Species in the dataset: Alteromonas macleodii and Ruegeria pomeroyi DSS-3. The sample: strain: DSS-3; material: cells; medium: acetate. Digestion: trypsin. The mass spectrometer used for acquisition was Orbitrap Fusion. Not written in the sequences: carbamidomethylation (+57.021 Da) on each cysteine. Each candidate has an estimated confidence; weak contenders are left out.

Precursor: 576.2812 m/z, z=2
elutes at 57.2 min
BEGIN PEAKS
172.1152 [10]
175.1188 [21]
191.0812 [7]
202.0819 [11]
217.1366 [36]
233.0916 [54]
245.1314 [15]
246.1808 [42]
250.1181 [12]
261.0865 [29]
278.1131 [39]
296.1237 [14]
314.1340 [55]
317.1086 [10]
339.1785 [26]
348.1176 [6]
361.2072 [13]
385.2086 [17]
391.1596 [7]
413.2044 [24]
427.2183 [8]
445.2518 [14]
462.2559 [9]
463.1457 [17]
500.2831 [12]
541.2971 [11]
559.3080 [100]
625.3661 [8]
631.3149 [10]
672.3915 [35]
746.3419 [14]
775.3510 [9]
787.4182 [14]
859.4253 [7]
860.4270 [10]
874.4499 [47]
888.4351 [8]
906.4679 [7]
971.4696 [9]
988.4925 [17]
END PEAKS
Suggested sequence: YNSDLPTDVK
ID confidence: very high, 99%
Lower-ranked matches: none close
Mods: none
Molecular formula: C50H78N12O19
Monoisotopic mass: 1150.5506 Da
Precursor mass error: -2.4 ppm
Matched intensity: 66%
Protein: Uncharacterized protein (SPO1221, Q5LU37)
Protein positions: 636-645
Order not fixed by the main ion series: V9-K10
Interpreted peaks: int(NS) at 202.0819; y2 at 246.1808; a2 at 250.1181; b2-NH3 at 261.0865; b2 at 278.1131; int(PTD-H2O) at 296.1237; int(PTD) at 314.1340; int(NSD) at 317.1086; b3-NH3 at 348.1176; y3 at 361.2072; y7-H2O²⁺ at 385.2086; int(SDLP) at 413.2044; int(DLPT) at 427.2183; y4 at 462.2559; b4-NH3 at 463.1457; y5-H2O at 541.2971; y5 at 559.3080; y6 at 672.3915; y7 at 787.4182; y8 at 874.4499; y9-NH3 at 971.4696; y9 at 988.4925
Another precursor seems to contribute: TGMLDADGNVR/2 at m/z 574.77, with y1 at 175.1188; y4 at 445.2518; y6 at 631.3149; y7 at 746.3419; y8 at 859.4253